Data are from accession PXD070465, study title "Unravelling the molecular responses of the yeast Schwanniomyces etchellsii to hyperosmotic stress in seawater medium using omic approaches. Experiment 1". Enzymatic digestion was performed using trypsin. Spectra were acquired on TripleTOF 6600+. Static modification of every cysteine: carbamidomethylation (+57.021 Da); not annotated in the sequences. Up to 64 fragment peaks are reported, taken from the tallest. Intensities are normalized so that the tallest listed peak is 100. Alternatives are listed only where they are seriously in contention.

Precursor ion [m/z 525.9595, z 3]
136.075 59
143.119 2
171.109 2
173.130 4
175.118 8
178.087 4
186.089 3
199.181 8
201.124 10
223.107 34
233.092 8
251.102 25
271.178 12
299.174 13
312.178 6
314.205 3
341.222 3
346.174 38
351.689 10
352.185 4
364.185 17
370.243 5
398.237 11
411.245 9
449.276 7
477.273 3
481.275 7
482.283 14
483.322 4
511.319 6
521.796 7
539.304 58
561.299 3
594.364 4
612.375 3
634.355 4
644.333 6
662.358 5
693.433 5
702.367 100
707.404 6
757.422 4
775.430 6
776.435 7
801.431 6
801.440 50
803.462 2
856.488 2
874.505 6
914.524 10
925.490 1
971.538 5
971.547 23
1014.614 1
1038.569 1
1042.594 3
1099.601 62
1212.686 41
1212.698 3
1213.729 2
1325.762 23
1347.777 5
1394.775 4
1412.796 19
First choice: YSLLGAGLVYGAVHR, probability 99%
Mods: none | Intensity explained: 83% | Bonds covered: 14 of 14 | Precursor neutral mass: 1574.857 Da | Order not fixed by the main ion series: none
Fragment matches: 175.118 (y1) | 312.178 (y2) | 411.245 (y3) | 482.283 (y4) | 539.304 (y5) | 702.367 (y6) | 351.689 (y6++) | 801.440 (y7) | 914.524 (y8) | 971.538 (y9) | 1042.594 (y10) | 521.796 (y10++) | 1099.601 (y11) | 1212.686 (y12) | 1325.762 (y13) | 1412.796 (y14) | 251.102 (b2) | 364.185 (b3) | 477.273 (b4) | 662.358 (b7) | 775.430 (b8) | 874.505 (b9) | 1394.775 (y14-H2O) | 233.092 (b2-H2O) | 346.174 (b3-H2O) | 644.333 (b7-H2O) | 757.422 (b8-H2O) | 856.488 (b9-H2O) | 223.107 (a2) | 449.276 (a4) | 634.355 (a7) | 173.130 (int SL-CO) | 186.089 (int GAG) | 201.124 (int SL) | 299.174 (int LGAG) | 314.205 (int SLL) | 136.075 (imm. Y)